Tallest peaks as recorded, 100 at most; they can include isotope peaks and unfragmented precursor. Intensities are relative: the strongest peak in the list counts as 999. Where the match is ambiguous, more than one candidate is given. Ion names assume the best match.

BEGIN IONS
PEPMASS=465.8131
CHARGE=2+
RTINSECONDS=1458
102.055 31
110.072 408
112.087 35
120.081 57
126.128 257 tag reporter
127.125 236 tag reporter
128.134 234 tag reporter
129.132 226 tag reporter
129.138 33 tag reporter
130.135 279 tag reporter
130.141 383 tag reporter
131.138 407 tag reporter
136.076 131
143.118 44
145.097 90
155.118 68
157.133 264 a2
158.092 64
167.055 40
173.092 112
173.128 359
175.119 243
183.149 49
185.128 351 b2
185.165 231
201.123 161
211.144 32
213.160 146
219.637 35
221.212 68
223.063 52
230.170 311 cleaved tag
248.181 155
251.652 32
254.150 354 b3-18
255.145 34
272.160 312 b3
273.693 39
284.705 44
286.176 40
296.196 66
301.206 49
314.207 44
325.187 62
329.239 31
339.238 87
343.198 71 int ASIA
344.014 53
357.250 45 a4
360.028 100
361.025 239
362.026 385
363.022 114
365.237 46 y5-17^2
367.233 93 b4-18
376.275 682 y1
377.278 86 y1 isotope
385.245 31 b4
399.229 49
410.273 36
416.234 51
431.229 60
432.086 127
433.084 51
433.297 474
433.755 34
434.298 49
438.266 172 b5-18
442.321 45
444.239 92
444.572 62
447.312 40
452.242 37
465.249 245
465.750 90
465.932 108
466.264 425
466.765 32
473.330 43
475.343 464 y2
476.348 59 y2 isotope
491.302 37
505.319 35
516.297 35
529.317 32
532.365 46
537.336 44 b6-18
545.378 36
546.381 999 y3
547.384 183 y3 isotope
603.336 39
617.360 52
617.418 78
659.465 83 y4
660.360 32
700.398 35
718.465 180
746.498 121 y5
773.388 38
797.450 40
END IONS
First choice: LASIAVK(tmt)
Posterior probability: 50%
Lower-ranked matches: LASLAVK(tmt) [50%]
The I/L forms fit the peaks equally well.
Neutral mass: 929.612 Da

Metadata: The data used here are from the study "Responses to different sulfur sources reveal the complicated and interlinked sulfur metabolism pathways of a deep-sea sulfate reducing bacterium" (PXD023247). The sample analysed here came from Oceanidesulfovibrio marinus. Recorded for this sample: run type: fraction series; strain: CS1; material: cells. The peptides come from proteins digested with trypsin. The mass spectrometer used was Q Exactive Plus, with HCD as the fragmentation method.